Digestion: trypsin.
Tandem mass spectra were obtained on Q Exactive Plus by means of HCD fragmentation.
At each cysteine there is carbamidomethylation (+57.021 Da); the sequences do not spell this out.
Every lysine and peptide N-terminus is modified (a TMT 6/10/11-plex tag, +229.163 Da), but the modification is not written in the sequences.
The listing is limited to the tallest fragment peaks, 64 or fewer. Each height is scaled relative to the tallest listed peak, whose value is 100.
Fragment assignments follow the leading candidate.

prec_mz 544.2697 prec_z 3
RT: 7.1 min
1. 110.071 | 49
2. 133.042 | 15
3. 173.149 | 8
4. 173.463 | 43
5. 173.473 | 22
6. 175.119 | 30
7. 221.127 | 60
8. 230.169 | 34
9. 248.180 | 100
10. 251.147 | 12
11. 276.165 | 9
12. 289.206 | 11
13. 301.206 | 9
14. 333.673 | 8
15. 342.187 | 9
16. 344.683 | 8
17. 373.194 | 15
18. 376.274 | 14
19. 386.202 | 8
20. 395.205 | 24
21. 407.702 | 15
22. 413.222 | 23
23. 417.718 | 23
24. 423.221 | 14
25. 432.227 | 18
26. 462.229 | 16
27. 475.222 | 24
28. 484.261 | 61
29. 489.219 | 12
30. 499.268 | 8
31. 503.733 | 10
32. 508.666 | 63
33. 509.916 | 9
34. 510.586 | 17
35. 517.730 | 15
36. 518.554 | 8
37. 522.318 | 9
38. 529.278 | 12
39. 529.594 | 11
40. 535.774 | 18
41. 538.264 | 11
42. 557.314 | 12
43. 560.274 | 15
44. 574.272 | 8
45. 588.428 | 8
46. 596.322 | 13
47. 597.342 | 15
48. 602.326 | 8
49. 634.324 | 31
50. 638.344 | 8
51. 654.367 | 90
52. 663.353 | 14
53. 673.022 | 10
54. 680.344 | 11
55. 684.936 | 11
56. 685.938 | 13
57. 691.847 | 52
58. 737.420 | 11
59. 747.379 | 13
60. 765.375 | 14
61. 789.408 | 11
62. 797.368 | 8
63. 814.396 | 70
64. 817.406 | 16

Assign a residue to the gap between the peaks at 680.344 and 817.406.
Observed 137.062, residue mass 137.059, matched to histidine (H).

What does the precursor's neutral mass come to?
Taking the proton mass 1.00728 off the m/z and then multiplying by 3 gives 1629.787 Da.

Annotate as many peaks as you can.
mz,ion
175.119,y1 +R
276.165,y2 +T
413.222,y3 +H
484.261,y4 +A
597.342,y5 +I
654.367,y6 +G
814.396,y7 +C
407.702,y7 2+
680.344,b4
817.406,b5 +H
489.219,b6 2+ +C
517.730,b7 2+ +G
574.272,b8 2+ +I
797.368,y7-NH3
789.408,a5
538.264,precursor-H2O 3+
110.071,imm. H
133.042,imm. C(cam)
230.169,intact tag

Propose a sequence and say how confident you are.
TFDSHCGIAHTR, 99%

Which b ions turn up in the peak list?
b4, b5, b6, b7 and b8.